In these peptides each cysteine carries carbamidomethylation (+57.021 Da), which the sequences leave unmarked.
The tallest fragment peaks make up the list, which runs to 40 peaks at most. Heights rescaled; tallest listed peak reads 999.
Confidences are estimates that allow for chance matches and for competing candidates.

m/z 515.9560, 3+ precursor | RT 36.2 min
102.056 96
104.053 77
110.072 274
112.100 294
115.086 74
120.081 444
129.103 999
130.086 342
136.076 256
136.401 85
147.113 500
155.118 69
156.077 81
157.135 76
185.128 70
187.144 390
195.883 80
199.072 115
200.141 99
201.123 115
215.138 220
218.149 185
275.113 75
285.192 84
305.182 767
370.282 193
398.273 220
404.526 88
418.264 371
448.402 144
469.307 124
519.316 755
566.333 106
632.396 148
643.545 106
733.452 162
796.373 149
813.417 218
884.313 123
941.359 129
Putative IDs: {"KGVIANDDTLTISAK": 0.99}
PTMs: none
Precursor mass error: +3.3 ppm
Bonds covered: 10 of 14
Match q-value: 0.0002
From protein: Uncharacterized protein (TPE_2009, S6A137)
Location: 26-40
Peak assignments: 129.10 [y1-H2O] | 130.09 [y1-NH3] | 147.11 [y1] | 157.14 [internal IA-CO] | 185.13 [internal IA] | 187.14 [internal TL-CO] | 200.14 [y2-H2O] | 201.12 [y2-NH3] | 215.14 [internal TL] | 218.15 [y2] | 285.19 [b3] | 305.18 [y3] | 370.28 [a4] | 398.27 [b4] | 418.26 [y4] | 469.31 [b5] | 519.32 [y5] | 566.33 [b6-NH3] | 632.40 [y6] | 733.45 [y7] | 796.37 [b8-NH3] | 813.42 [b8]

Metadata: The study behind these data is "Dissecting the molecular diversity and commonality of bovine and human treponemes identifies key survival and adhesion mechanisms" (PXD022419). Sample conditions: organism: Treponema pedis; material: cell pellet. Digestion enzyme: trypsin. Instrument = Q Exactive.